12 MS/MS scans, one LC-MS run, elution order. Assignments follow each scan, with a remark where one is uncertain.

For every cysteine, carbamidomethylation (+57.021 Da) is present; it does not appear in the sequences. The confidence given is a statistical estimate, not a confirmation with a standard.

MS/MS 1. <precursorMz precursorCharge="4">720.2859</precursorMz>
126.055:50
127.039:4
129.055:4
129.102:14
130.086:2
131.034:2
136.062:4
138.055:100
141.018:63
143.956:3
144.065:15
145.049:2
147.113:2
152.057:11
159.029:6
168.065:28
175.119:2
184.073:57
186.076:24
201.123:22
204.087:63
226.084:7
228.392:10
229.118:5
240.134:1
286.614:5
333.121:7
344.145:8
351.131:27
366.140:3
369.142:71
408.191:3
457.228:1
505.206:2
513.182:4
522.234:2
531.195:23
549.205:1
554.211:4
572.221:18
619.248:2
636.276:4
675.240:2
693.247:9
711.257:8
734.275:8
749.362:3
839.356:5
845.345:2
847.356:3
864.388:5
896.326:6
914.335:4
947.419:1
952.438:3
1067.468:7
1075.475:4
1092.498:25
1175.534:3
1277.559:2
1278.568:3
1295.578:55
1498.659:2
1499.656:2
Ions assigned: no assignments
Peptide: unidentified

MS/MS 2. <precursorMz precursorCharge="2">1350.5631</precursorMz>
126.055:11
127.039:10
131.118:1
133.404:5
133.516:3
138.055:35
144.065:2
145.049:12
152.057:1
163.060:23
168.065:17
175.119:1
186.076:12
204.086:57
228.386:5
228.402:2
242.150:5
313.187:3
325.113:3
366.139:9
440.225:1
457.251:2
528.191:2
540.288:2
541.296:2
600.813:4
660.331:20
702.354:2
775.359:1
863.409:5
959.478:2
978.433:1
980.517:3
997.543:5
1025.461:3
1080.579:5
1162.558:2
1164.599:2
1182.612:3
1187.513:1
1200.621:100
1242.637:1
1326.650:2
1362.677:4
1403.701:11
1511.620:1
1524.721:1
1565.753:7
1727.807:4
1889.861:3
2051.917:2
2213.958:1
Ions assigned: y1 (175.119); y4 (457.251); b2 (242.150); b3 (313.187); b5 (541.296); y4-NH3 (440.225); ox HexNAc fragment (138.055); ox HexNAc fragment (144.065); ox HexNAc-2H2O (168.065); ox HexNAc-H2O (186.076); ox HexNAc (204.086); ox HexHexNAc (366.139); ox Hex2HexNAc (528.191); Y1^2+ (600.813); Y2^2+ (702.354); Y0 (997.543); Y1 (1200.621); Y2 (1403.701); Y3 (1565.753); Y4 (1727.807); Y5 (1889.861)
Peptide: LQALDPAN(+1702.58)R
Match probability: 90%

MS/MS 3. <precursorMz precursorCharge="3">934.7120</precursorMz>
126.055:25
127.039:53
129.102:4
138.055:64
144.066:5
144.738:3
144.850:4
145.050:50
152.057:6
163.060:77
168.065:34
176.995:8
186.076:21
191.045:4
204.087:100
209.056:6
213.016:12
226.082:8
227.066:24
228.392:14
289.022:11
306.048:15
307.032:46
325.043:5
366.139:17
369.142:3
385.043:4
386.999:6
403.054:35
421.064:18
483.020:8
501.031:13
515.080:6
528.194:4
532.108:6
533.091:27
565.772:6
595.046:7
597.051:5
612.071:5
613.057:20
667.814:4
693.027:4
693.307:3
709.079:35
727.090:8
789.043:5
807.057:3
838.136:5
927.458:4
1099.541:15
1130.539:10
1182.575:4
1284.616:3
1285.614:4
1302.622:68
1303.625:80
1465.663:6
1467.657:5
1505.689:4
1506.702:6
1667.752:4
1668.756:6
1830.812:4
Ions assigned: no assignments
Peptide: not identified

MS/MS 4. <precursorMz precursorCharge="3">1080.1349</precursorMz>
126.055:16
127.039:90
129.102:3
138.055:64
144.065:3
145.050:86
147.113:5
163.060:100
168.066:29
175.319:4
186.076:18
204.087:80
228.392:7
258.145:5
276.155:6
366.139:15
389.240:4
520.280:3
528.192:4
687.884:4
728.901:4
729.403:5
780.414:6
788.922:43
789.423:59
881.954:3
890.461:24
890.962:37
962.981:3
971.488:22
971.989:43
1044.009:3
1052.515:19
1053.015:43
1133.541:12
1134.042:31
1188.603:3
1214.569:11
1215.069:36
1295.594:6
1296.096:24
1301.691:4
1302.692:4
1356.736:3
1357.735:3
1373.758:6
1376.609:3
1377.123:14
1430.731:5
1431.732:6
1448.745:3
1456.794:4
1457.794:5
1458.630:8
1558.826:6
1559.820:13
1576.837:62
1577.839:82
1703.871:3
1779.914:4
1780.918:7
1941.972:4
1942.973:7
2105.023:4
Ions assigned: y1 (147.113); y2 (276.155); y3 (389.240); y4 (520.280); y1-H2O (129.102); y2-H2O (258.145); ox HexNAc fragment (138.055); ox HexNAc fragment (144.065); ox HexNAc-2H2O (168.066); ox HexNAc-H2O (186.076); ox HexNAc (204.087); ox HexHexNAc (366.139); ox Hex2HexNAc (528.192); Y1^2+ (788.922); Y2^2+ (890.461); Y3^2+ (971.488); Y4^2+ (1052.515); Y5^2+ (1133.541); Y0 (1373.758); Y1 (1576.837); Y2 (1779.914); Y3 (1941.972); Y1^2+ iso1 (789.423); Y2^2+ iso1 (890.962); Y3^2+ iso1 (971.989); Y4^2+ iso1 (1053.015); Y5^2+ iso1 (1134.042); Y1 iso1 (1577.839); Y2 iso1 (1780.918); Y3 iso1 (1942.973)
Peptide: QRIQN(+1864.63)LTMIEK
Match probability: 90%

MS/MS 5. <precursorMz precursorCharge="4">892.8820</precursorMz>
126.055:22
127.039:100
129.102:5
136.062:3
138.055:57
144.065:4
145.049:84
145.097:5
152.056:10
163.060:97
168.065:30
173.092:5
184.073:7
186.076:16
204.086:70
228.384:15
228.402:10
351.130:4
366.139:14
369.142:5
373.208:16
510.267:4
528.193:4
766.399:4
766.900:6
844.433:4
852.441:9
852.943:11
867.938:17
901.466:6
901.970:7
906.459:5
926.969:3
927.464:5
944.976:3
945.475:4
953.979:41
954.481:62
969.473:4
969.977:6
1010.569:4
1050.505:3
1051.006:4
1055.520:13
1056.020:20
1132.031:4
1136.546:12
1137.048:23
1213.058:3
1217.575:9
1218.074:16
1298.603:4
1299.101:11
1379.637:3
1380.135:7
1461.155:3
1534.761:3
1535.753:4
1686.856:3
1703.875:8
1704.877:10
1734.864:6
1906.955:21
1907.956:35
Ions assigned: y3 (373.208); y4 (510.267); y9 (1010.569); y13^2+ (766.399); b2 (173.092); y1-H2O (129.102); a2 (145.097); ox HexNAc fragment (138.055); ox HexNAc fragment (144.065); ox HexNAc-2H2O (168.065); ox HexNAc-H2O (186.076); ox HexNAc (204.086); ox HexHexNAc (366.139); ox Hex2HexNAc (528.193); Y0^2+ (852.441); Y1^2+ (953.979); Y2^2+ (1055.520); Y3^2+ (1136.546); Y4^2+ (1217.575); Y5^2+ (1298.603); Y0 (1703.875); Y1 (1906.955); y13^2+ iso1 (766.900); Y0^2+ iso1 (852.943); Y1^2+ iso1 (954.481); Y2^2+ iso1 (1056.020); Y3^2+ iso1 (1137.048); Y4^2+ iso1 (1218.074); Y5^2+ iso1 (1299.101); Y0 iso1 (1704.877); Y1 iso1 (1907.956)
Peptide: ATPFN(+1864.63)YTTGKLHPEK
Match probability: 90%

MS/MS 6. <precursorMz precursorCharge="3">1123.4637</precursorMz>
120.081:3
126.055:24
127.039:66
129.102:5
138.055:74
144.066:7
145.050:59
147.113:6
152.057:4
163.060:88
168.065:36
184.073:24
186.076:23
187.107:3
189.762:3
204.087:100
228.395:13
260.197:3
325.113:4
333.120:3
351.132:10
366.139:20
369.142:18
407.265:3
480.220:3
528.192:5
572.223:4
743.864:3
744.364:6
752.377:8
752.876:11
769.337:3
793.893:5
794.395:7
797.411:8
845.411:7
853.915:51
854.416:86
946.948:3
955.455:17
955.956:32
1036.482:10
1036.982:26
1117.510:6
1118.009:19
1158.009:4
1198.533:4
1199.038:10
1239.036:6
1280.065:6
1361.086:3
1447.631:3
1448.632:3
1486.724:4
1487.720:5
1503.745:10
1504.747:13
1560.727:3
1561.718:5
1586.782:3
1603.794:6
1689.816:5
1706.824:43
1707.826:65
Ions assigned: y1 (147.113); y2 (260.197); y3 (407.265); y7 (797.411); b4 (480.220); y1-H2O (129.102); a2 (187.107); ox HexNAc fragment (138.055); ox HexNAc fragment (144.066); ox HexNAc-2H2O (168.065); ox HexNAc-H2O (186.076); ox HexNAc (204.087); ox HexHexNAc (366.139); ox Hex2HexNAc (528.192); Y0^2+ (752.377); Y1^2+ (853.915); Y2^2+ (955.455); Y3^2+ (1036.482); Y4^2+ (1117.510); Y5^2+ (1198.533); Y0 (1503.745); Y1 (1706.824); Imm-F (120.081); Y0^2+ iso1 (752.876); Y1^2+ iso1 (854.416); Y2^2+ iso1 (955.956); Y5^2+ iso1 (1199.038); Y0 iso1 (1504.747); Y1 iso1 (1707.826)
Peptide: DVQHN(+1864.63)ISSSEFIK
Match probability: 90%

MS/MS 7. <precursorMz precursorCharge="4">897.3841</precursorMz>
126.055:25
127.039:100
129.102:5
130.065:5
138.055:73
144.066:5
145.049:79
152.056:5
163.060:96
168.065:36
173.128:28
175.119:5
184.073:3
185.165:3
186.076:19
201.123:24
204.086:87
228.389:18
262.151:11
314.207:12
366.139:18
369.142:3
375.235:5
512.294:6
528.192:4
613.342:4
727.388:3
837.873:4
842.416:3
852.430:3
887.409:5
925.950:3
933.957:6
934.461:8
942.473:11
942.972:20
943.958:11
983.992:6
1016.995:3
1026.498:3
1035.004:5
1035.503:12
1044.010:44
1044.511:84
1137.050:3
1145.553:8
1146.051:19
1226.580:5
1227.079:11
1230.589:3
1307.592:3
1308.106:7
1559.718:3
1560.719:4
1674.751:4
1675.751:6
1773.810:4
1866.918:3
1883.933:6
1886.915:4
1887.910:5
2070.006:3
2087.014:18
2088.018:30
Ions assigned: y1 (175.119); y2 (262.151); y3 (375.235); y4 (512.294); y5 (613.342); y6 (727.388); y14^2+ (842.416); b2 (201.123); b3 (314.207); b9-NH3 (1026.498); a2 (173.128); ox HexNAc fragment (138.055); ox HexNAc fragment (144.066); ox HexNAc-2H2O (168.065); ox HexNAc-H2O (186.076); ox HexNAc (204.086); ox HexHexNAc (366.139); ox Hex2HexNAc (528.192); Y0^2+ (942.473); Y1^2+ (1044.010); Y2^2+ (1145.553); Y3^2+ (1226.580); Y4^2+ (1307.592); Y0 (1883.933); Y1 (2087.014); Y0^2+ iso1 (942.972); Y1^2+ iso1 (1044.511); Y2^2+ iso1 (1146.051); Y3^2+ iso1 (1227.079); Y1 iso1 (2088.018)
Peptide: TVIVDNNTWNNTHISR with an N-glycan of composition HexNAc2Hex8 (+1702.581 Da) (unlocalised)
Match probability: 90%

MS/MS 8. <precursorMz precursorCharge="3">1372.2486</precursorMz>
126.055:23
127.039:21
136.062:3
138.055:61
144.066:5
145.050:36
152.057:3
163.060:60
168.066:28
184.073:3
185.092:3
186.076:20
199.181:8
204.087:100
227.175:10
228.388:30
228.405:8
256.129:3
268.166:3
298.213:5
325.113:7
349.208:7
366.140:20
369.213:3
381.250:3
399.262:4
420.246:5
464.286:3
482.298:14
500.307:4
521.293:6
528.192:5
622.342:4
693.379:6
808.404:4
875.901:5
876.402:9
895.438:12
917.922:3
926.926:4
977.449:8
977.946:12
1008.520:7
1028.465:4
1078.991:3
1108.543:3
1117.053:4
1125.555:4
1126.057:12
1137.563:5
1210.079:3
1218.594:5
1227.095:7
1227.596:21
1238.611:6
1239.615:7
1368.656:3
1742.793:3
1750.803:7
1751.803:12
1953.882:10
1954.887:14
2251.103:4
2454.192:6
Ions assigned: y3 (349.208); y4 (420.246); y5 (521.293); y6 (622.342); y7 (693.379); y8 (808.404); y9 (895.438); y10 (1008.520); y11 (1137.563); y12 (1238.611); y17 (1750.803); y17^2+ (875.901); b2 (227.175); b3 (298.213); b4 (399.262); b5 (500.307); b4-H2O (381.250); b5-H2O (482.298); a2 (199.181); ox HexNAc fragment (138.055); ox HexNAc fragment (144.066); ox HexNAc-2H2O (168.066); ox HexNAc-H2O (186.076); ox HexNAc (204.087); ox HexHexNAc (366.140); ox Hex2HexNAc (528.192); Y0^2+ (1125.555); Y1^2+ (1227.095); y17^2+ iso1 (876.402); y12 iso1 (1239.615); y17 iso1 (1751.803)
Peptide: LIATTPDGN(+1864.63)ETELSDATTATTK
Match probability: 90%

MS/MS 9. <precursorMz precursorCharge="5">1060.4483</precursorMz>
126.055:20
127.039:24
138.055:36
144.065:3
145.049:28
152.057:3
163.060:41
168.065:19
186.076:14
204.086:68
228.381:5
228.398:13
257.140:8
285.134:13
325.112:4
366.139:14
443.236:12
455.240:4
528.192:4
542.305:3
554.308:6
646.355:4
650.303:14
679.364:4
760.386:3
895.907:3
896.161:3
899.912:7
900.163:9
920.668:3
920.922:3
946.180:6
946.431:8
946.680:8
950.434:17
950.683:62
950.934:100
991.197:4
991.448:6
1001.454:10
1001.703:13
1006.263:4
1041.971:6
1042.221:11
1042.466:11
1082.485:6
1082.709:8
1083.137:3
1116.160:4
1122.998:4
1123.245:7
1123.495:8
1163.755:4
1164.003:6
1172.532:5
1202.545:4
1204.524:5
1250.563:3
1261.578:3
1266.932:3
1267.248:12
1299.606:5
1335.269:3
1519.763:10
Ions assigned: no assignments
Peptide: no peptide assigned

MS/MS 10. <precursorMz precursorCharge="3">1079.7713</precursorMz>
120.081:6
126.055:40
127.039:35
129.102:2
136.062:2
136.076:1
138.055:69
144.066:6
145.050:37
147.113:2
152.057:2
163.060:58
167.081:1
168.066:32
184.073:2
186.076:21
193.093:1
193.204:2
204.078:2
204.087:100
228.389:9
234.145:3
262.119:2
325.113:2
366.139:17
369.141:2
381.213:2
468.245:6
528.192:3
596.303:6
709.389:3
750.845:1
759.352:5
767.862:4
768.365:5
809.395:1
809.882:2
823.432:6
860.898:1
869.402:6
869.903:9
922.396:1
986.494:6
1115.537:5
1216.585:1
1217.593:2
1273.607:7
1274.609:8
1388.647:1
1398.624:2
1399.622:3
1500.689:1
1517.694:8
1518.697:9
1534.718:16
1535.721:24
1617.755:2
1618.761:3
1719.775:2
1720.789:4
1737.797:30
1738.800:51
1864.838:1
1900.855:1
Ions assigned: y1 (147.113); y2 (234.145); y3 (381.213); y4 (468.245); y5 (596.303); y6 (709.389); y7 (823.432); y8 (986.494); y9 (1115.537); y10 (1216.585); y11 (1273.607); b2 (262.119); y1-H2O (129.102); b8-NH3 (922.396); ox HexNAc fragment (138.055); ox HexNAc fragment (144.066); ox HexNAc-2H2O (168.066); ox HexNAc-H2O (186.076); ox HexNAc (204.087); ox HexHexNAc (366.139); ox Hex2HexNAc (528.192); Y0^2+ (767.862); Y1^2+ (869.402); Y0 (1534.718); Y1 (1737.797); Imm-F (120.081); Imm-Y (136.076); Y0^2+ iso1 (768.365); Y1^2+ iso1 (869.903); y10 iso1 (1217.593); y11 iso1 (1274.609); Y0 iso1 (1535.721); Y1 iso1 (1738.800)
Peptide: FN(+1702.58)GTEYNIQSFSK
Match probability: 90%

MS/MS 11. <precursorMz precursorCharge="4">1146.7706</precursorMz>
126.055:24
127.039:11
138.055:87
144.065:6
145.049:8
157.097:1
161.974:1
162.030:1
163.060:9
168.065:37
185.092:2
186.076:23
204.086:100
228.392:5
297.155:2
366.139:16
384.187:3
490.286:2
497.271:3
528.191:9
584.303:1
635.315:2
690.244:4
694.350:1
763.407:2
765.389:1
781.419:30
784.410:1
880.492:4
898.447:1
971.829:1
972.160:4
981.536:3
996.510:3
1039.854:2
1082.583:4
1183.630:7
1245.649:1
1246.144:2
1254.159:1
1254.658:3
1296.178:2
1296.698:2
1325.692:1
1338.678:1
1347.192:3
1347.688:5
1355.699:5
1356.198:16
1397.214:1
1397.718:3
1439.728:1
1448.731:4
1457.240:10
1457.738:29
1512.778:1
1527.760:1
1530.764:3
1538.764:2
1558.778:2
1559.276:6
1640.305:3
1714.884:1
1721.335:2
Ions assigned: y4 (490.286); y7 (781.419); y8 (880.492); y9 (981.536); y10 (1082.583); y11 (1183.630); b2 (185.092); b4 (384.187); b5 (497.271); b6 (584.303); b10 (996.510); y7-H2O (763.407); b7-H2O (694.350); b8-H2O (765.389); a2 (157.097); ox HexNAc fragment (138.055); ox HexNAc fragment (144.065); ox HexNAc-2H2O (168.065); ox HexNAc-H2O (186.076); ox HexNAc (204.086); ox HexHexNAc (366.139); ox Hex2HexNAc (528.191); Y2^3+ (971.829); Y0^2+ (1254.159); Y1^2+ (1355.699); Y2^2+ (1457.240); internal-PAQ (297.155); internal-PGHTLE (635.315); Y2^3+ iso1 (972.160); Y0^2+ iso1 (1254.658); Y1^2+ iso1 (1356.198); Y2^2+ iso1 (1457.738)
Peptide: SPAQLSQANVTNITTTVPGHTLEK plus an N-glycan near 2077 Da; its composition is open
Match probability: 90%

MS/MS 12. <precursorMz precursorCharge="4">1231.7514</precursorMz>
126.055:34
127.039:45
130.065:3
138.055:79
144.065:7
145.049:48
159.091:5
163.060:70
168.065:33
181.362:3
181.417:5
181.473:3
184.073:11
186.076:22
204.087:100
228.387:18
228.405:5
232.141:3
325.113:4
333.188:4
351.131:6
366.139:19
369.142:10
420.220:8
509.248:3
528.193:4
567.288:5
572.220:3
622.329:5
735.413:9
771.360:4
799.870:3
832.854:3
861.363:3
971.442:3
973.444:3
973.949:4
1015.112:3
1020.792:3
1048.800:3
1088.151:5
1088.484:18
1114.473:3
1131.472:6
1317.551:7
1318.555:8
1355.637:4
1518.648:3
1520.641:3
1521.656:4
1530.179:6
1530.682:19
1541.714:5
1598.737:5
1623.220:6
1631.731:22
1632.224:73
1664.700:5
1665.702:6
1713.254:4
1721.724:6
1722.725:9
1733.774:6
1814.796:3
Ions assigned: y2 (232.141); y3 (333.188); y4 (420.220); y5 (567.288); y9 (1114.473); y13 (1518.648); b4 (509.248); b5 (622.329); b6 (735.413); b12 (1355.637); b13 (1541.714); b13^2+ (771.360); b14 (1598.737); b14^2+ (799.870); b17^2+ (973.444); ox HexNAc fragment (138.055); ox HexNAc fragment (144.065); ox HexNAc-2H2O (168.065); ox HexNAc-H2O (186.076); ox HexNAc (204.087); ox HexHexNAc (366.139); ox Hex2HexNAc (528.193); Y1^3+ (1088.151); Y0^2+ (1530.179); Y1^2+ (1631.731); Imm-W (159.091); b17^2+ iso1 (973.949); Y0^2+ iso1 (1530.682); Y1^2+ iso1 (1632.224)
Peptide: NKEHLLGSSQCTWGPSYWCSN(+1864.63)FSTGR
Match probability: 90%

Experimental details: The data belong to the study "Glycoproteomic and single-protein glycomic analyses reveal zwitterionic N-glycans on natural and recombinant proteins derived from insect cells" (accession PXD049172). Species listed for the study: Spodoptera frugiperda and Trichoplusia ni. Qualitative glycoproteomic survey of the native N-glycoproteome of insect cell lines used for recombinant protein production, looking for non-human glycan features such as phosphorylcholine and glucuronic acid. Whole-cell tryptic digests were enriched for glycopeptides by ion-pairing HILIC, and individual fractions were analysed by LC-MS/MS. These runs are fractions of a single pooled Sf9 sample. The sample: strain: Sf9; material: whole cell lysate; medium: IPL-41 medium without additives; time: 4 days; extract: tryptic glycopeptides, IP-HILIC enriched; fraction: IP-HILIC fraction 37. The proteins underwent trypsin digestion. For these measurements the instrument was Orbitrap Exploris 480.